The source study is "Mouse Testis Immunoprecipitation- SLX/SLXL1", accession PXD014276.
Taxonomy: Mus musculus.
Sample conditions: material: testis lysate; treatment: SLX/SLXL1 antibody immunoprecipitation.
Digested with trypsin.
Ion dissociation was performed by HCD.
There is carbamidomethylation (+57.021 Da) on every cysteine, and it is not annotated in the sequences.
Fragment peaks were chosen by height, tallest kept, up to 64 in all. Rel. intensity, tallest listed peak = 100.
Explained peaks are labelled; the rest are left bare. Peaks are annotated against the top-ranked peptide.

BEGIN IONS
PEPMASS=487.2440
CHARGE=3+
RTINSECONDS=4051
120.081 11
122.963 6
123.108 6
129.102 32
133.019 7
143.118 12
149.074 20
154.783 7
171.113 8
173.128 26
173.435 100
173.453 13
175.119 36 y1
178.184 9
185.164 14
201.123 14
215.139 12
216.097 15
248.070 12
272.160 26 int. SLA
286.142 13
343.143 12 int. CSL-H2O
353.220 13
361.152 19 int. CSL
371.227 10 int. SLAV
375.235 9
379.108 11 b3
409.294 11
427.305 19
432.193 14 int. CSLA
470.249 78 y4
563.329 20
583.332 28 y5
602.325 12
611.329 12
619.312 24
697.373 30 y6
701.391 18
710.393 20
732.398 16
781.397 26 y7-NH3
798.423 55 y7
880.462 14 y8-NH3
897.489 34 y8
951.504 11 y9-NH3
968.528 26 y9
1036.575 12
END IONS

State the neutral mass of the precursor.
The value is 1458.710 Da, the product of (m/z − 1.00728) and 3.

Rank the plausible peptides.
  MCSLAVTNLGTHR (prob. 99%)

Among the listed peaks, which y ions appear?
y1, y4, y5, y6, y7, y8 and y9.

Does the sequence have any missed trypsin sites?
It has none.

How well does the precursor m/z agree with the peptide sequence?
The calculated m/z equals 487.2430; accordingly, the error equals +2.1 ppm.

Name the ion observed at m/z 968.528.
The signal at m/z 968.528 is annotated y9: the last 9 residues (AVTNLGTHR), charge 1+.